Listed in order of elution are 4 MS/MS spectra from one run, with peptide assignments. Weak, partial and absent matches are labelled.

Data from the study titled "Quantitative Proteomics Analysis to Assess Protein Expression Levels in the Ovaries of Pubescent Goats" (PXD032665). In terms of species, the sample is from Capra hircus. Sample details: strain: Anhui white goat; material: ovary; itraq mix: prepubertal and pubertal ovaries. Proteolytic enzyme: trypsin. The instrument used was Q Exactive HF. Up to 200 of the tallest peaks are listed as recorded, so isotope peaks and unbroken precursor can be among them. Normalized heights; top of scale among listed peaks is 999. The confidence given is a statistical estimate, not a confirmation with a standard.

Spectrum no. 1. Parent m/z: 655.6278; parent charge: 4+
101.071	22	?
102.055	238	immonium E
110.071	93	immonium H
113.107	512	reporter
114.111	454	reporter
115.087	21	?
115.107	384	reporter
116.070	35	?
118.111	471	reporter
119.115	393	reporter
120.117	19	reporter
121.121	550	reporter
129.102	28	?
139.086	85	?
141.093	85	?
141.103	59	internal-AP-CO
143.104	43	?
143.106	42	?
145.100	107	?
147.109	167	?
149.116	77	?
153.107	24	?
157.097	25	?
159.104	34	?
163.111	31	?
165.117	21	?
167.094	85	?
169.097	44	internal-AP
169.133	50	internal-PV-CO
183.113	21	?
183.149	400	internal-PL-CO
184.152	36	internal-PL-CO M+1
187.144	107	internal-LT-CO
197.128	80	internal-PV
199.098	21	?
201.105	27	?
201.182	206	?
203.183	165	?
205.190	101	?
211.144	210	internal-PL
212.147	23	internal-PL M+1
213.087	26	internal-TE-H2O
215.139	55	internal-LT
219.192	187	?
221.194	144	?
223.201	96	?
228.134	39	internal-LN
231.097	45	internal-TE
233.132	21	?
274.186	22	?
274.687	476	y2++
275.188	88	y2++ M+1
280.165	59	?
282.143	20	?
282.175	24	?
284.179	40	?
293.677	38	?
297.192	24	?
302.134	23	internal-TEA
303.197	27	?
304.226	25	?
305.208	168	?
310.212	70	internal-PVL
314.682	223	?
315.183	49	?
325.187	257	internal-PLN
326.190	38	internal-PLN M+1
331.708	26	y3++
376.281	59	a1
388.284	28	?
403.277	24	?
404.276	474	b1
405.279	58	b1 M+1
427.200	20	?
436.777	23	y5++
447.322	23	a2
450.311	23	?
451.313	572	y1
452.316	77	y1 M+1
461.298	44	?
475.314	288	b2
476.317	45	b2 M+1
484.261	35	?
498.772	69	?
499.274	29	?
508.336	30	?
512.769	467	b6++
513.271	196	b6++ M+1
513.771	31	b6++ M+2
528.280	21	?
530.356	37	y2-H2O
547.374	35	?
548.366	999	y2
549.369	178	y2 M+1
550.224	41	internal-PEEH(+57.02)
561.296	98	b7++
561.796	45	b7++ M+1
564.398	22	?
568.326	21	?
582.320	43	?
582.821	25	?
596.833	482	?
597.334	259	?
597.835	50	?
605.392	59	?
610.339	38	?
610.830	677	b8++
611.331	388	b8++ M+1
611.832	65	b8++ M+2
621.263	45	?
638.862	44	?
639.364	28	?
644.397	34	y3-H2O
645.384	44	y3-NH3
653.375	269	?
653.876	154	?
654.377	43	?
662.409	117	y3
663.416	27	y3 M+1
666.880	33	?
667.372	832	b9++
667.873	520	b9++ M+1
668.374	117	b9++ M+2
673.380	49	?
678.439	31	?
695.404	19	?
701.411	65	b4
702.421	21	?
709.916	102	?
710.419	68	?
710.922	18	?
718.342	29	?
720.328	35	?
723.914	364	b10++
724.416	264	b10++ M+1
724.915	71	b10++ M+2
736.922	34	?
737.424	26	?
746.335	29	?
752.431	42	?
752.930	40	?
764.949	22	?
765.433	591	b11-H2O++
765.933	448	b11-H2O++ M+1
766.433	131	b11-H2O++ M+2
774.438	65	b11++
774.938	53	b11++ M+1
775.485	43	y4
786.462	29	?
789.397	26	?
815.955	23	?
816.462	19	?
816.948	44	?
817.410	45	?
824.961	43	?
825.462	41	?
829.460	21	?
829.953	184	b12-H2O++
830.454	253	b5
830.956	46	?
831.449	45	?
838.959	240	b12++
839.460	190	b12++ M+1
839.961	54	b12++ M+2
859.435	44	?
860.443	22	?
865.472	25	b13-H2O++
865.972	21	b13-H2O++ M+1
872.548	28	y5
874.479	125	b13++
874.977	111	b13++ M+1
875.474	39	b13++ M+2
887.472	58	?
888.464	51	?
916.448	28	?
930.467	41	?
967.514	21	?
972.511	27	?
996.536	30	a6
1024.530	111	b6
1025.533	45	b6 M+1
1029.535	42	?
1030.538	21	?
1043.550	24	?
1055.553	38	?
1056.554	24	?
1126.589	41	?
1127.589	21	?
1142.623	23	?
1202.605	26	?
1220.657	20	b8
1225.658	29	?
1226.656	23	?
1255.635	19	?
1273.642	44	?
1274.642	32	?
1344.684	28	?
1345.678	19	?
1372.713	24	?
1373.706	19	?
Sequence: (+304.21)-VAPEEH(+57.02)PVLLTEAPLNPK(+304.21) - low or (+304.21)-VAPEE(+57.02)HPVLLTEAPLNPK(+304.21) - very low

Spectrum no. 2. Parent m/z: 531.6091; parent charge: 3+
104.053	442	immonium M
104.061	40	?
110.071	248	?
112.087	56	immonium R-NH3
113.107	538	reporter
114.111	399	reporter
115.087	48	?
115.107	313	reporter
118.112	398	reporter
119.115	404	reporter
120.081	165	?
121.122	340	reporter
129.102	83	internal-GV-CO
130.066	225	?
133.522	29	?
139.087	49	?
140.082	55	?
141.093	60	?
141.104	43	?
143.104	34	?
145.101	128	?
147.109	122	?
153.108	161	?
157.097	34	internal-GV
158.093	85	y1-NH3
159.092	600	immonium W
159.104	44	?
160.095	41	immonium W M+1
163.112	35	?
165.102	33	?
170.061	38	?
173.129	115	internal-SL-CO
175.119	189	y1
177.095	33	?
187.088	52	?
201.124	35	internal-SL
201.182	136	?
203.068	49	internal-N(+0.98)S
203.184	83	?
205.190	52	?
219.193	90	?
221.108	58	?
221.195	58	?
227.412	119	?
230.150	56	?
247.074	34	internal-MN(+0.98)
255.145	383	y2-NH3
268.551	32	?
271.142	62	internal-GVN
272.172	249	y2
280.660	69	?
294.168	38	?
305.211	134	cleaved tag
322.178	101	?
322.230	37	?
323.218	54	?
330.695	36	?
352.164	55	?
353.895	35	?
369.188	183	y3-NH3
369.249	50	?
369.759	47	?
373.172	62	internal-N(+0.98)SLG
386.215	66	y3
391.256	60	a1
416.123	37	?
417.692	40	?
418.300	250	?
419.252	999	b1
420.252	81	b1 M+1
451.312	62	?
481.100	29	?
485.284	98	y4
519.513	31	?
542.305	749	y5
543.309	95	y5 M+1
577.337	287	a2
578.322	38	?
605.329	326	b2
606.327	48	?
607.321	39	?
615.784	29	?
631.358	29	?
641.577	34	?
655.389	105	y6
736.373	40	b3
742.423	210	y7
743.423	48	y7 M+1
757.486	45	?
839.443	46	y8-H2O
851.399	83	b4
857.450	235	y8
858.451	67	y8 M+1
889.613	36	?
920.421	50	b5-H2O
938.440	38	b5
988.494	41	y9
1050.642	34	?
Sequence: (+304.21)-NWMN(+0.98)SLGVNPR - high
Matched intensity: 71% | Backbone bonds with an ion: 10 of 10 | Residues whose order the peaks leave open: none

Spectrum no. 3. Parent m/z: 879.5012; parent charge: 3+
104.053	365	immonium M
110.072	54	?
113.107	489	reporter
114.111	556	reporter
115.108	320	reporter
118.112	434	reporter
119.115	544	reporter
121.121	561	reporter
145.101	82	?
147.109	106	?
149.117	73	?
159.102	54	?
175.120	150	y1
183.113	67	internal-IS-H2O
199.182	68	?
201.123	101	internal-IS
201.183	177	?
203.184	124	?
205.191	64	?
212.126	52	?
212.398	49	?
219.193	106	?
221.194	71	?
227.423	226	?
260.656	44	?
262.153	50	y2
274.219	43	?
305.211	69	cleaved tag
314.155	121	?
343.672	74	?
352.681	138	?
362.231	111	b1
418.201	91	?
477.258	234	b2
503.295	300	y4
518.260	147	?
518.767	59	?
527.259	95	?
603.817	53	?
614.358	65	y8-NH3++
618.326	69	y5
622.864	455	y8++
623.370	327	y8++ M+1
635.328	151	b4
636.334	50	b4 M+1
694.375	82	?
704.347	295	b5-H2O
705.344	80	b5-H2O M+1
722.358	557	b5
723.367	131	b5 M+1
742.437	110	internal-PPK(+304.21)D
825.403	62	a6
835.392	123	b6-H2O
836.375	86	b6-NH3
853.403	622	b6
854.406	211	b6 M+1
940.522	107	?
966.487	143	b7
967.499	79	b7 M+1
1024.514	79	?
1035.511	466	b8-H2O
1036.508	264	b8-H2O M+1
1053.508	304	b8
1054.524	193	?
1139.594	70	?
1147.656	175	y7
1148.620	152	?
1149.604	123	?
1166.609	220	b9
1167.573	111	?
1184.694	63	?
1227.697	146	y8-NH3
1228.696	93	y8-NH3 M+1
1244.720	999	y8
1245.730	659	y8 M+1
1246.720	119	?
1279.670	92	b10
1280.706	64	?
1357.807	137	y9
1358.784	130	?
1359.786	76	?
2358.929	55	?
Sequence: (+304.21)-GN(+0.98)GTSMISLIIPPK(+304.21)DQISR - high
Matched intensity: 76% | Backbone bonds with an ion: 15 of 18 | Residues whose order the peaks leave open: G3-T4, P13-K14, Q16-I17

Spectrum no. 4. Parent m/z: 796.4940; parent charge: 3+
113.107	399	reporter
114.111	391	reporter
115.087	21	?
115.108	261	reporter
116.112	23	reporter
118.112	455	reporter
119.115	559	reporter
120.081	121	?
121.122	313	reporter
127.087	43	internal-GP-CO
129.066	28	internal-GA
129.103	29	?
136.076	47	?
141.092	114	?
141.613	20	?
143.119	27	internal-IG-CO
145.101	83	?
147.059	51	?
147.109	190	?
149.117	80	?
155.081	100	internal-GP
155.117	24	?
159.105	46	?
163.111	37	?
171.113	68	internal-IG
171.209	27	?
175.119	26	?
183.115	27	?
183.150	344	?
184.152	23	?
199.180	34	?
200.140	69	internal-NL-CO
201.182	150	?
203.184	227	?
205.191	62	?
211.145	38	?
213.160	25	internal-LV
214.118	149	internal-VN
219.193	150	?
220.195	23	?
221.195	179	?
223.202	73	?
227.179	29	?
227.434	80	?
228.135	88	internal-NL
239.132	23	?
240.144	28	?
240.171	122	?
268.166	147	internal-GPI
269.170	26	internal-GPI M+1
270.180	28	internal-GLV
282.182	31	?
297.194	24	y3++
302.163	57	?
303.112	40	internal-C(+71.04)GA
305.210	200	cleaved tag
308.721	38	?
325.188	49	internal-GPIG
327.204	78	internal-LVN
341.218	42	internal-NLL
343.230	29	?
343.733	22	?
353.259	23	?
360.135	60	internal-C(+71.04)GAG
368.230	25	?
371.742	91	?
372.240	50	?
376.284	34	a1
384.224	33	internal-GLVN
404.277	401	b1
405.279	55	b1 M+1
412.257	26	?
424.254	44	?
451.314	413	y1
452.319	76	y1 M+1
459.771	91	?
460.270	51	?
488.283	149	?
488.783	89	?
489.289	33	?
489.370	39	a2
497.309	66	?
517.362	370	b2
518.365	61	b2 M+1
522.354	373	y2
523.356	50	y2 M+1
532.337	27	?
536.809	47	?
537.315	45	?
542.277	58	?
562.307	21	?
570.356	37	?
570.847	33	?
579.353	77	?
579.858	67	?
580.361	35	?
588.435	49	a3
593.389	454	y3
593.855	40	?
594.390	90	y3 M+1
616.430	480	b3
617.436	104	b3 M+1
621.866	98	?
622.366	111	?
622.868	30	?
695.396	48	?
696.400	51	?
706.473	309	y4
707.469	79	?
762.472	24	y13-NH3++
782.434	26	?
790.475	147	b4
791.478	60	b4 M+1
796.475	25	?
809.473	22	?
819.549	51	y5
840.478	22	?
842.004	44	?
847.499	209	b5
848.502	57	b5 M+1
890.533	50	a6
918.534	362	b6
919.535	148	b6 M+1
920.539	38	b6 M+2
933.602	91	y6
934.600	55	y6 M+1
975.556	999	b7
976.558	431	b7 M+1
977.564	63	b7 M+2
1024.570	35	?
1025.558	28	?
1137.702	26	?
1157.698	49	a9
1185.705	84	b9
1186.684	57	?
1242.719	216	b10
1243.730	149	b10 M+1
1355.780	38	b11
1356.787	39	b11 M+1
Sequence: (+304.21)-VLVC(+71.04)GAGPIGLVNLLAAK(+304.21) - medium